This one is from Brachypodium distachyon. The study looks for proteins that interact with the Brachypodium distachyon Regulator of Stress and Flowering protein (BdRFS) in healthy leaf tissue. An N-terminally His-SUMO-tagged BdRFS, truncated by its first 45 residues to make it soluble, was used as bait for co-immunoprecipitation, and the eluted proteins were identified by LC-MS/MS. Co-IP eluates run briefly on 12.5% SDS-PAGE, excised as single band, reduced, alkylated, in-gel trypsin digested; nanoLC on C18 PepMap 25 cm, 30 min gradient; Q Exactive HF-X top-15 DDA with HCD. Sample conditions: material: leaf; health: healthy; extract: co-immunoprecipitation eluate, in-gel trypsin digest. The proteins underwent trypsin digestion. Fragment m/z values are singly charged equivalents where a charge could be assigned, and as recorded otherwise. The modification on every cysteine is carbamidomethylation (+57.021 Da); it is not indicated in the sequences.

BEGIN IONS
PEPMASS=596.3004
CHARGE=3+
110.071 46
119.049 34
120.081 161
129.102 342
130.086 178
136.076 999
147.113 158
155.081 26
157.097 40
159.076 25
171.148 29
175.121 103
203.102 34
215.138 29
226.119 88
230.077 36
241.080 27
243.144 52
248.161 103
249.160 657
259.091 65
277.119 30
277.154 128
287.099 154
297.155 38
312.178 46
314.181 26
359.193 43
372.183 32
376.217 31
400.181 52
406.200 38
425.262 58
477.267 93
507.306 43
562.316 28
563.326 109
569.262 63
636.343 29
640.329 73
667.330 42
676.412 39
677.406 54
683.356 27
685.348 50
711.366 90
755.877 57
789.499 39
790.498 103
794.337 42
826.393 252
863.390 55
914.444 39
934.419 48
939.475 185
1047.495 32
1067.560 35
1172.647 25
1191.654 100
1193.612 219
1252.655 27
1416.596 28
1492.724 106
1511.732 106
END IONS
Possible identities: {"YIEEANKIDAYTQTK": "99%"}
Calculated mass: 1785.8785 Da | Share of listed intensity explained: 61% | Cleavages seen: 12 of 14 | Measured neutral mass: 1785.879 Da
Ion assignments: y1 = 147.113 | y2 = 248.161 | y3 = 376.217 | y4 = 477.267 | y5 = 640.329 | y6 = 711.366 | y7 = 826.393 | y8 = 939.475 | y9 = 1067.560 | y11 = 1252.655 | y13++ = 755.877 | b2 = 277.154 | b3 = 406.200 | y1-H2O = 129.102 | y1-NH3 = 130.086 | y3-NH3 = 359.193 | y13-H2O = 1492.724 | a2 = 249.160 | EE-H2O internal = 241.080 | NK internal = 243.144 | EE internal = 259.091 | ANK internal = 314.181 | imm(Y) = 136.076